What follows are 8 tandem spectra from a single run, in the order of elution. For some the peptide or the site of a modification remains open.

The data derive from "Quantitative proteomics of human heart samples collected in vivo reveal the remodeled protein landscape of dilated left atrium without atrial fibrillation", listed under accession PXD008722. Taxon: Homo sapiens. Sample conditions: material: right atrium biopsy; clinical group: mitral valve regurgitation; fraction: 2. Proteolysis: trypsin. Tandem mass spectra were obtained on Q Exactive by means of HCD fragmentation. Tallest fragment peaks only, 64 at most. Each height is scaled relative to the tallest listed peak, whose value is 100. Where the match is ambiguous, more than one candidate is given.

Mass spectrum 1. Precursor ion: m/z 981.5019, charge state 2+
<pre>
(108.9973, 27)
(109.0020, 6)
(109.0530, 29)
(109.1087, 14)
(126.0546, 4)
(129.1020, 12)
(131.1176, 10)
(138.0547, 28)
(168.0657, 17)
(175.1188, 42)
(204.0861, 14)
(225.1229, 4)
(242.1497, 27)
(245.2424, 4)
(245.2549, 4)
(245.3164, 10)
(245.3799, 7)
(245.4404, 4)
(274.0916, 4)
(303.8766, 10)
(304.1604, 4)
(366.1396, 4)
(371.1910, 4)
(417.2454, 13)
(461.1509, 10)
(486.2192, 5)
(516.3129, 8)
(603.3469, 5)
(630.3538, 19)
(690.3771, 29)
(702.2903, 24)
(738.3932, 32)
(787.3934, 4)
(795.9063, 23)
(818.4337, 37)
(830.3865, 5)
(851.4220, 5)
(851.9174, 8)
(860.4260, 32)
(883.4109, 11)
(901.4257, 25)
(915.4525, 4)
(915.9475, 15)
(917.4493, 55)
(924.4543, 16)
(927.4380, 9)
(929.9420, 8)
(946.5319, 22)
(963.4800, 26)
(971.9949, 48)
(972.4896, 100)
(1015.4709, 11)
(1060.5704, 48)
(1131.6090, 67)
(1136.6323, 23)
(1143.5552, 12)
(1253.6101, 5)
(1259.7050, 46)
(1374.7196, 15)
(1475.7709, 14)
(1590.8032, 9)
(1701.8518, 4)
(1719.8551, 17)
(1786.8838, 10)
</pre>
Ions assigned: p-NH3++ (972.4896); y10 (1131.6090); p-H2O++ (971.9949); y9 (1060.5704); y11 (1259.7050); y1 (175.1188); y7 (818.4337); y15++ (860.4260); y13++ (738.3932); y6 (690.3771); b2 (242.1497); b8 (901.4257); b6 (702.2903); y14++ (795.9063); y8 (946.5319); y11++ (630.3538); y15 (1719.8551); y16++ (924.4543); y12 (1374.7196); y16-NH3++ (915.9475); y13 (1475.7709); y3 (417.2454); b10 (1143.5552); b9 (1015.4709); b8-H2O (883.4109); b16 (1786.8838); int EDTD (461.1509); y14 (1590.8032); y15-NH3++ (851.9174); y4 (516.3129); y5 (603.3469); b11-H2O (1253.6101); b4 (486.2192); b7 (830.3865); y15-H2O++ (851.4220); y14-NH3++ (787.3934); y2 (304.1604); b3 (371.1910); b2-NH3 (225.1229); y16-H2O++ (915.4525); y15-H2O (1701.8518)
Potential peptides:
1. LQEDTDKANKQSSVLER with an M+1 precursor: almost certain, 99%
Calculated monoisotopic mass: 1959.9861 Da
Neutral mass: 1960.989 Da (M+1 peak)
Residues whose order the peaks leave open: none

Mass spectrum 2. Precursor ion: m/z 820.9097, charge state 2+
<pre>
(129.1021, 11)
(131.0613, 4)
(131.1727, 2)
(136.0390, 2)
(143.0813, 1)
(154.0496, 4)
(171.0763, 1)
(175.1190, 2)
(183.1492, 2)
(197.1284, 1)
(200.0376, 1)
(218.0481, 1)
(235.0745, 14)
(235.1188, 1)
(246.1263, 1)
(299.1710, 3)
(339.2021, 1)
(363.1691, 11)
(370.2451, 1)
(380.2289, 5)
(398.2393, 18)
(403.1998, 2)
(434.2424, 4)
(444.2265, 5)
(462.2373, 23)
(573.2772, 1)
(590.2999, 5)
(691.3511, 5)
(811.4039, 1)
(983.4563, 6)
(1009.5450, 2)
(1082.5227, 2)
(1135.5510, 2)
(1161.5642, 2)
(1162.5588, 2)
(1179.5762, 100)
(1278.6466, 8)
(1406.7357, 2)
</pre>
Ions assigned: y10 (1179.5762); b4 (462.2373); b4-CH4SO (398.2393); b2 (235.0745); b3 (363.1691); y11 (1278.6466); y8 (983.4563); b4-H2O (444.2265); y5 (590.2999); y6 (691.3511); a4 (434.2424); b3-CH4SO (299.1710); y1 (175.1190); y12 (1406.7357); y9 (1082.5227); y10-NH3 (1162.5588); y10-H2O (1161.5642); y5-NH3 (573.2772); b2-CH4SO (171.0763); int VP (197.1284)
Potential peptides:
1. SM[+15.9949]KVPVYETPAGW[+3.9949]R: highly likely, 85%
Calculated monoisotopic mass: 1639.8028 Da
Mass error: +1.2 ppm
Neutral mass: 1639.805 Da
Residues whose order the peaks leave open: S1-M2, Y7-E8, P10-W13

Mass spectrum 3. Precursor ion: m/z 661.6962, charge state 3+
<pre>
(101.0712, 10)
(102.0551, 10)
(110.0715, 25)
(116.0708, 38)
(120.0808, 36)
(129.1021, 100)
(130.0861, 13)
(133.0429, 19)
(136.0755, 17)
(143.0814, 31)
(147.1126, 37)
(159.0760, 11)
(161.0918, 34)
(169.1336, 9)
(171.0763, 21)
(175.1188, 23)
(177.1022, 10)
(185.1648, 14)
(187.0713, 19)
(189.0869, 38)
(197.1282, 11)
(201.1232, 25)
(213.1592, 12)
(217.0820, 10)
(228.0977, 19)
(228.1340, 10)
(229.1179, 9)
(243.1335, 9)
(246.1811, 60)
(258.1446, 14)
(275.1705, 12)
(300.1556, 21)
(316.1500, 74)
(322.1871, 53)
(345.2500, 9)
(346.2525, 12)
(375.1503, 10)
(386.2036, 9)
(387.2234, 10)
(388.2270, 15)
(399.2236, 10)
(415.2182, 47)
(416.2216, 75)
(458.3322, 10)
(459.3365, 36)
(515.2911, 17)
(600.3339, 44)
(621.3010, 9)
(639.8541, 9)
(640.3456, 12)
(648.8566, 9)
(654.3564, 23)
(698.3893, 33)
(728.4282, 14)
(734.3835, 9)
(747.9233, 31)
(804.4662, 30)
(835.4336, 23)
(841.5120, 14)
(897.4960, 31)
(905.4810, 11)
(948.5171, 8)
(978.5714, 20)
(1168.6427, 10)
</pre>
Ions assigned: b8-NH3++ (416.2216); y7 (835.4336); b6 (654.3564); y1 (175.1188); b9 (905.4810); b2 (159.0760); Imm-E (102.0551); y6 (734.3835); y5 (621.3010); y8 (948.5171)
Potential peptides:
1. ASERPLPPGKITLMDVTR with an M+2 precursor: highly likely, 85%
Calculated monoisotopic mass: 1980.0826 Da
Neutral mass: 1982.067 Da (M+2 peak)
Residues whose order the peaks leave open: A1-S2, E3-L6, P7-G9, M14-T17

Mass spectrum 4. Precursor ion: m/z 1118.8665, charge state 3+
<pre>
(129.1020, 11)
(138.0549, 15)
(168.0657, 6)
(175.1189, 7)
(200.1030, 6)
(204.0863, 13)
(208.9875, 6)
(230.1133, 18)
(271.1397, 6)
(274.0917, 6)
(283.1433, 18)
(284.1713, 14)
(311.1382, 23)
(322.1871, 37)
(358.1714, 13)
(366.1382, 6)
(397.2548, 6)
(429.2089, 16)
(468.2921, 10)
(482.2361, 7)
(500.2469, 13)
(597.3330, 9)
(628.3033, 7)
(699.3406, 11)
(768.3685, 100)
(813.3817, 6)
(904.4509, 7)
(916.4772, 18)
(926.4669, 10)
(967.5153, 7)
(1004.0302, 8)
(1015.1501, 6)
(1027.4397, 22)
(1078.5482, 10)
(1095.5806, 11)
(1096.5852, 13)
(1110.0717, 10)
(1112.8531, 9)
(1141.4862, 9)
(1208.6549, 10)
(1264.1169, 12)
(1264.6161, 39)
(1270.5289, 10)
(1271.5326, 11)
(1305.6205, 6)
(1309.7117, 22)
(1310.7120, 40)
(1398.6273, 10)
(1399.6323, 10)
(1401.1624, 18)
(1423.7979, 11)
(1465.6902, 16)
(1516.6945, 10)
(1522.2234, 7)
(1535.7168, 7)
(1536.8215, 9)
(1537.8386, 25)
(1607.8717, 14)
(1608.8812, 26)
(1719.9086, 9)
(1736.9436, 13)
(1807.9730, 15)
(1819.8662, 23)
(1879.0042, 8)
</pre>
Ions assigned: y23++ isotope (1264.6161); y2 (322.1871); b2 (311.1382); y9 (1027.4397); a2 (283.1433); y23++ (1264.1169); y11 isotope (1271.5326); y12 isotope (1399.6323); y12 (1398.6273); y11 (1270.5289); y10 (1141.4862); y1 (175.1189); y14++ (813.3817)
Potential peptides:
1. FYIEGSEPGKQGTVYAQVKENPGSGEYDFR with an M+2 precursor: about even, 55%
2. FYIEGSEPGKQ[+0.9840]GTVYAQVKENPGSGEYDFR with an M+1 precursor: less likely, 30%
The 1 Da shift has two readings: isotope or deamidation.
Neutral mass: 3353.578 Da (M+2 peak)

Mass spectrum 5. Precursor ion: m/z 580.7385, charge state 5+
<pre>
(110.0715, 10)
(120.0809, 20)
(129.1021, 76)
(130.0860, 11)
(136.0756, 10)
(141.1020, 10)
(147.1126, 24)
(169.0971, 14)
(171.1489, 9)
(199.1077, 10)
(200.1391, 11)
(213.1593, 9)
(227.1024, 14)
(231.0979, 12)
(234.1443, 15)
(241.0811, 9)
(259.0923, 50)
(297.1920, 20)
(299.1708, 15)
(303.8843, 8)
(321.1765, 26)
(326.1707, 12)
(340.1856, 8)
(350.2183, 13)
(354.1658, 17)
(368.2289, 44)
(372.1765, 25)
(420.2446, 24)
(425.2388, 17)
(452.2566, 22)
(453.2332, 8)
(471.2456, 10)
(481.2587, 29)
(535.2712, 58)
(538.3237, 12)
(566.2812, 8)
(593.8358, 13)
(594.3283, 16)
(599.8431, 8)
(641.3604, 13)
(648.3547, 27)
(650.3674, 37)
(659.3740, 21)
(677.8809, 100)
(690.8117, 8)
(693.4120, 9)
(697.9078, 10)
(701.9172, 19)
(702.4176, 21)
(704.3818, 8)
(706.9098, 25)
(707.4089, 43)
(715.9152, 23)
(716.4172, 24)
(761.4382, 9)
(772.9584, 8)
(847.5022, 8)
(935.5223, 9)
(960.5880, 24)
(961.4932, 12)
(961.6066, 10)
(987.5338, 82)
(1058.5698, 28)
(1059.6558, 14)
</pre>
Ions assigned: y13++ (677.8809); y9 (987.5338); y1-H2O (129.1021); y5 (535.2712); b2 (259.0923); int PAKA (368.2289); b13-NH3++ (707.4089); b12-H2O++ (650.3674); y10 (1058.5698); y6 (648.3547); y3 (321.1765); b13-H2O++ (706.9098); b3 (372.1765); y1 (147.1126); y4 (420.2446); b13++ isotope (716.4172); b13++ (715.9152); y13+++ (452.2566); b12++ (659.3740); int PAK (297.1920); b3-H2O (354.1658); y2 (234.1443); int PE (227.1024); int PA (169.0971); y11++ (593.8358); a2 (231.0979); int AK (200.1391); y1-NH3 (130.0860); int PA-CO (141.1020); int PT (199.1077); b4 (471.2456); b2-H2O (241.0811); int IV (213.1593); y7 (761.4382); b16-H2O++ (847.5022); b4-H2O (453.2332); int PEI (340.1856); b11-H2O++ (599.8431)
Potential peptides:
1. EEIVKKPPPPTTLIPAKAPEIIDVSSK with an M+2 precursor: almost certain, 99%
Calculated monoisotopic mass: 2896.6525 Da
Neutral mass: 2898.656 Da (M+2 peak)
Residues whose order the peaks leave open: K5-T12, P15-A16, P19-E20

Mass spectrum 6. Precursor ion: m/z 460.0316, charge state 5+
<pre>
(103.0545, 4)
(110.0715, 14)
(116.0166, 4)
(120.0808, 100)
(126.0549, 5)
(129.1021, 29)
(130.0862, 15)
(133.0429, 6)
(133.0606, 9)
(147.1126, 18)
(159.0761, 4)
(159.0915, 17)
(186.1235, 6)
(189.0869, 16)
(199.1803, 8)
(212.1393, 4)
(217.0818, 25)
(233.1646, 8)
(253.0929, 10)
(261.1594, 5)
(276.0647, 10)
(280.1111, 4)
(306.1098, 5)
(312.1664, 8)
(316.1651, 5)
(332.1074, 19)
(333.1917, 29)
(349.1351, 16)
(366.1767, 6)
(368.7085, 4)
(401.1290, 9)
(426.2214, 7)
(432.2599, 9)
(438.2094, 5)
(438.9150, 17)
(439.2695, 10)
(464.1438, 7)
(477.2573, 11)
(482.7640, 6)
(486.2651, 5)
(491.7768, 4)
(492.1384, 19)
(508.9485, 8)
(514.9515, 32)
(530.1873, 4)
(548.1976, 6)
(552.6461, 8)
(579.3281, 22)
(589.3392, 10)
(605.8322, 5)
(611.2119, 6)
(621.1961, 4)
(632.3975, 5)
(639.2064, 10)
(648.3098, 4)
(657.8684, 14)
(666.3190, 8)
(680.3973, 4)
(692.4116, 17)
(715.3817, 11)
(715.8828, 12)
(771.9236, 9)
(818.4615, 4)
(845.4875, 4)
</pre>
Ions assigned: Imm-F (120.0808); y13+++ (514.9515); y2 (333.1917); y1-H2O (129.1021); b2 (217.0818); y4 (579.3281); b3 (332.1074); b4 (492.1384); y1 (147.1126); Imm-W (159.0915); y5 (692.4116); y11+++ (438.9150); a2 (189.0869); y1-NH3 (130.0862); Imm-H (110.0715); y11++ (657.8684); y12++ isotope (715.8828); y12++ (715.3817); y12+++ (477.2573); int DH (253.0929); y7++ (439.2695); int DC[+57.0215] (276.0647); b5 (639.2064); y10++ (589.3392); y13++ (771.9236); y3 (432.2599); int FI-CO (233.1646); y14+++ (552.6461); a4 (464.1438); int GK (186.1235); Imm-C(cam) (133.0429); int LDH (366.1767); a5 (611.2119); int FI (261.1594); int DHGK (438.2094); y2-NH3 (316.1651); b5-H2O (621.1961)
Potential peptides:
1. SEDC[+57.0215]FILDHGKDGKIFVWK with an M+2 precursor: almost certain, 99%
Calculated monoisotopic mass: 2293.1201 Da
Neutral mass: 2295.122 Da (M+2 peak)
Residues whose order the peaks leave open: S1-E2, G10-D12, G13-K14

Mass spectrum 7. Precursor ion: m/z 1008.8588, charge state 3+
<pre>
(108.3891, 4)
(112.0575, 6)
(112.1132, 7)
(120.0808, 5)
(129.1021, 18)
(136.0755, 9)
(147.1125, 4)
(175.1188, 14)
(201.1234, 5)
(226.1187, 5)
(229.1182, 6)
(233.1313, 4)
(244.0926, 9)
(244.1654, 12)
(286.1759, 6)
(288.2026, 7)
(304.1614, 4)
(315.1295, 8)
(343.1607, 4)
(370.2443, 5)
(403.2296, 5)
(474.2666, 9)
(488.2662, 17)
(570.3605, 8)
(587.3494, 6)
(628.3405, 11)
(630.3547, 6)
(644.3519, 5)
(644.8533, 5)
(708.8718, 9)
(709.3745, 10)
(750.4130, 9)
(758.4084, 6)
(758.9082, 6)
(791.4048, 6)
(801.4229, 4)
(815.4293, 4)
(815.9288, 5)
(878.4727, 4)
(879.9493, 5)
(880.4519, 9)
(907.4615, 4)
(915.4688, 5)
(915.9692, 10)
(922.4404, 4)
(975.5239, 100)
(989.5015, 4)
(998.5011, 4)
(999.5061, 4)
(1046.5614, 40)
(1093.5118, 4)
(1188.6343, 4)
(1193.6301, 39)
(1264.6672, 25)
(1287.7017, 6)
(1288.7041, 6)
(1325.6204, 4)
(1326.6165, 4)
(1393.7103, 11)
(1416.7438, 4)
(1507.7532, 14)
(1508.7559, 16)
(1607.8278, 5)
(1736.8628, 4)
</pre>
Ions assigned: y8 (975.5239); y9 (1046.5614); y10 (1193.6301); y11 (1264.6672); y8++ (488.2662); y13 isotope (1508.7559); y1 (175.1188); y13 (1507.7532); y12 (1393.7103); b13++ isotope (709.3745); b17++ isotope (915.9692); Imm-Y (136.0755); y6 (750.4130); b16++ isotope (880.4519); b13++ (708.8718); int NE (244.0926); y4 (474.2666); int NEA (315.1295); b6 (570.3605); y5 (587.3494); int DL (229.1182); b12 isotope (1288.7041); b12 (1287.7017); b14++ isotope (758.9082); b14++ (758.4084); int PQ (226.1187); b12++ isotope (644.8533); b16++ (879.9493); int LS (201.1234); b12++ (644.3519); b15++ isotope (815.9288); y3 (403.2296); b17++ (915.4688); b4 (370.2443); b3-H2O++ (120.0808); b15++ (815.4293); y7 (878.4727); int EVN (343.1607); b13 (1416.7438); b11 (1188.6343); y2 (304.1614)
Potential peptides:
1. KAGLSLKDM[+15.9949]DLVEVNEAFAPQYLAVER with an M+2 precursor: almost certain, 99%
Calculated monoisotopic mass: 3021.5481 Da
Neutral mass: 3023.555 Da (M+2 peak)
Residues whose order the peaks leave open: K1-L4, S5-L6, K7-L11

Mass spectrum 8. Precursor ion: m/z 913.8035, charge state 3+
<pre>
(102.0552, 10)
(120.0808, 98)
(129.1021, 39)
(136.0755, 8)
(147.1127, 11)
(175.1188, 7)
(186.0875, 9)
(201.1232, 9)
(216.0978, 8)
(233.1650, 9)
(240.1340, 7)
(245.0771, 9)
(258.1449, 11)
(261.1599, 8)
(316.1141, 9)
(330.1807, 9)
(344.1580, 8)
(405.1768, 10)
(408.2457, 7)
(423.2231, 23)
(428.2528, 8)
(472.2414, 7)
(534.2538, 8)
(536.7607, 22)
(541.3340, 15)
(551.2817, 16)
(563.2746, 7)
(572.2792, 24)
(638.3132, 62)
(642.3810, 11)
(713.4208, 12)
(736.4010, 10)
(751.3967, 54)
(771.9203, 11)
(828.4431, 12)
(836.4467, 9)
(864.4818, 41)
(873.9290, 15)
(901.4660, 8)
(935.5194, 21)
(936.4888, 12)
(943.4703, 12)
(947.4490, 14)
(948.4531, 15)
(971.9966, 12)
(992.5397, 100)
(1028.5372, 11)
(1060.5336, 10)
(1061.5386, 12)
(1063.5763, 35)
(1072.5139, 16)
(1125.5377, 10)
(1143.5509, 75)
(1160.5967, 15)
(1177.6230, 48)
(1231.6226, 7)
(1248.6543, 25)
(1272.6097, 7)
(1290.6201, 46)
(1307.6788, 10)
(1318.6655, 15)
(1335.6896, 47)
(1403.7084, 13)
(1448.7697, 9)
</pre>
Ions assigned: y9 (992.5397); Imm-F (120.0808); b11 (1143.5509); y5 (638.3132); y6 (751.3967); y11 (1177.6230); y13 (1335.6896); b12 (1290.6201); y7 (864.4818); y1-H2O (129.1021); y10 (1063.5763); y12 (1248.6543); b11++ (572.2792); y3 (423.2231); b10++ (536.7607); y8 (935.5194); y4 (551.2817); b10 (1072.5139); y13-NH3 (1318.6655); b17++ (873.9290); y11-NH3 (1160.5967); b5 (541.3340); b13 (1403.7084); b8 (828.4431); b7 (713.4208); b9 (943.4703); b6 (642.3810); y1 (147.1127); y2-H2O (258.1449); Imm-E (102.0552); int QFE (405.1768); b11-H2O (1125.5377); int AN (186.0875); int DE (245.0771); int FL-CO (233.1650); int DEA (316.1141); int LS (201.1232); y14 (1448.7697); int SANA (344.1580); int SQ (216.0978); y4-NH3 (534.2538); b4 (428.2528); int FL (261.1599); b11-H2O++ (563.2746); b12-H2O (1272.6097); y12-NH3 (1231.6226); b9++ (472.2414)
Potential peptides:
1. LGEKLTADDEAFLSANAGAILSQFEK with an M+1 precursor: almost certain, 99%
Calculated monoisotopic mass: 2737.3810 Da
Neutral mass: 2738.389 Da (M+1 peak)
Residues whose order the peaks leave open: L1-K4, F24-E25